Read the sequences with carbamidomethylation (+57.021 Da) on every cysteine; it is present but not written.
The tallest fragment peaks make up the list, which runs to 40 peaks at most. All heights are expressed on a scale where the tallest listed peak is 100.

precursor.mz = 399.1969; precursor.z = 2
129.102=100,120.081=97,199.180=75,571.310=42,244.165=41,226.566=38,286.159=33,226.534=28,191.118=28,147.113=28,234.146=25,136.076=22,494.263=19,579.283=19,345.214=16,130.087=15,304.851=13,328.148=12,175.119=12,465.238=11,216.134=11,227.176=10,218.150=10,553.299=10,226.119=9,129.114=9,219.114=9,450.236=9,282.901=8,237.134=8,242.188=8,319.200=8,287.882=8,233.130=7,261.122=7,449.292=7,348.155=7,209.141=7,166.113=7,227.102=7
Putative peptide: AFEMTAK, probability 99%
Modifications: none; Formula: C35H56N8O11S; Calculated mass: 796.3789 Da; Precursor error: +0.4 ppm; Cleavages seen: 5 of 6; From protein: MGS-like domain-containing protein (FOMPIDRAFT_1060110, S8ECN6); Protein positions: 176-182; Order not shown by the fragments: A1-F2
Fragment ions:
F immonium	120.081
y1-H2O	129.102
y1-NH3	130.087
y1	147.113
a2	191.118
y2	218.150
b2	219.114
y3	319.200
b3	348.155
y4	450.236
y5	579.283

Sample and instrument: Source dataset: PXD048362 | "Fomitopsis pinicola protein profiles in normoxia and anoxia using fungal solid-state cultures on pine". The sample under study is from Fomitopsis pinicola. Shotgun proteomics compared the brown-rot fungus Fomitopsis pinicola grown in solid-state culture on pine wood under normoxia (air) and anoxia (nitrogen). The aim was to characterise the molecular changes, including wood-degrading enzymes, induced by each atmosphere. The peptides come from proteins digested with trypsin. Acquisition was done on Orbitrap Exploris 480.